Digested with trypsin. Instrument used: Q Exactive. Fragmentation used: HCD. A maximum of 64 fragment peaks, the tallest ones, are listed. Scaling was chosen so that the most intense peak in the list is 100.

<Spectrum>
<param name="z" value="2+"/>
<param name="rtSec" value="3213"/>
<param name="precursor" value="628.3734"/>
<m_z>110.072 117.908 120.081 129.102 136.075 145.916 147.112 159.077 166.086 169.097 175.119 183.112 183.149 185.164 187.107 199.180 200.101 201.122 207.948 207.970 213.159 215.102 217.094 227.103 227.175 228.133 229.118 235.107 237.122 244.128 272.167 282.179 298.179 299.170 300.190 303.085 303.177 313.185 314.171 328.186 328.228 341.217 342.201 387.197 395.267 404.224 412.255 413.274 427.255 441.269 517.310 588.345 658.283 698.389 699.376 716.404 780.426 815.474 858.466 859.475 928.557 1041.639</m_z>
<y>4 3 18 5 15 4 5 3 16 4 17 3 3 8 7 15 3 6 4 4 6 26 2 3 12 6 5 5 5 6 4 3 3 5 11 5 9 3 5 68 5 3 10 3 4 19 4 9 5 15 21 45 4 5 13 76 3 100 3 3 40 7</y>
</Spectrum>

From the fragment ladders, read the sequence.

The uncharged mass of the precursor at m/z 628.3734 (2+) is 1254.732 Da.

The y-ion series, read from the C-terminus, with a start of 19.018 (water plus a proton):
y1 175.119: +156.101 = R
y ion 303.177: +128.058 = tentatively Q, or A + G, order unknown
y ion 404.224: +101.047 = T
y ion 517.310: +113.086 = L/I
y ion 588.345: +71.035 = A
y ion 716.404: +128.059 = Q
y ion 815.474: +99.070 = V
y ion 928.557: +113.083 = L/I
y ion 1041.639: +113.082 = L/I
From the final y ion to the whole peptide (MH+): 214.10 = tentatively D + V, order unknown

We read the b series from the N-terminus, starting from a proton (1.007):
b2 215.102: +214.095 = tentatively D + V, order unknown
b3 328.186: +113.084 = L/I
b4 441.269: +113.083 = L/I

Result: {214.095}LLVQALT{128.058}R, incomplete where a mass is shown. L is written for L/I.

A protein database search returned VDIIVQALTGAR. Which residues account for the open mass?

The gap of 214.095 is VD, calculated 214.095.
The gap of 128.058 is GA, calculated 128.059.
Whole peptide: calculated 1254.730 Da, measured 1254.732.

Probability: 99%
Peak assignments: 159.08 is internal TG, 175.12 is y1, 185.16 is internal IV-CO, 187.11 is a2, 199.18 is internal II-CO, 200.10 is internal QA, 201.12 is internal DI-CO, 213.16 is internal IV, 215.10 is b2, 227.18 is internal II, 228.13 is internal VQ, 229.12 is internal DI, 299.17 is internal VQA, 300.19 is a3, 303.18 is y3, 313.19 is internal QAL, 328.19 is b3, 341.22 is internal IVQ, 342.20 is internal DII, 387.20 is y4-NH3, 404.22 is y4, 412.26 is internal IVQA, 413.27 is a4, 441.27 is b4, 517.31 is y5, 588.35 is y6, 698.39 is y7-H2O, 699.38 is y7-NH3, 716.40 is y7, 815.47 is y8, 928.56 is y9, 1041.64 is y10